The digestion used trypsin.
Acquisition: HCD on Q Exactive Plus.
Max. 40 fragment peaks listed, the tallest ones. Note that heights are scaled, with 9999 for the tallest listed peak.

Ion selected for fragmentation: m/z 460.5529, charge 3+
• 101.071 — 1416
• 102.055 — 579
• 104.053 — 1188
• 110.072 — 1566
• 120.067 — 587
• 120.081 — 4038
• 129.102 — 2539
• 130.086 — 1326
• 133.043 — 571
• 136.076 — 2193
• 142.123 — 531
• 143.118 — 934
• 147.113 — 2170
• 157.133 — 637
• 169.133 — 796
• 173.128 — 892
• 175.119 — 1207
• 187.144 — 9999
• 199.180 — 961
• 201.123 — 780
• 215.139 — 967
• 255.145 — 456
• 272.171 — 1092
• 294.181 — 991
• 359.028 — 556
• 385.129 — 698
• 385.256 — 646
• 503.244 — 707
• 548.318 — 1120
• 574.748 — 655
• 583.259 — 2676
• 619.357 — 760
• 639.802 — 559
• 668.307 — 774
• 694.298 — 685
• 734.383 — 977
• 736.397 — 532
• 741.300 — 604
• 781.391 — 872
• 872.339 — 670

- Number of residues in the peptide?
  A total of 11 residues.

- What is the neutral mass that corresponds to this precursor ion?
  1378.637 Da, i.e. (m/z − 1.00728) × 3.

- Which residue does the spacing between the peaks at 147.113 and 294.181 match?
  Observed 147.068, residue mass 147.068, matched to phenylalanine (F).

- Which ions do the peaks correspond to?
  y1 +K 147.113, y2 +F 294.181, y5 +ENM 668.307, y6 +I 781.391, y8^2+ +SH 503.244, y9^2+ +C[+57.0215] 583.259, y10^2+ +I 639.802, b2 +TI 215.139, y1-H2O 129.102, y1-NH3 130.086, y9-NH3^2+ 574.748, a2 187.144, internal C[+57.0215]SH 385.129, imm. E 102.055, imm. M 104.053, imm. H 110.072, imm. F 120.081, imm. C(cam) 133.043

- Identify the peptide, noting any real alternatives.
  TIC[+57.0215]SHIENMFK, 0.99
Likely interfering peptide: NSSGVVVDAYIPR/3 at m/z 459.58, with y1 175.119, y2 272.171, y3 385.256, y4 548.318, y5 619.357, y6 734.383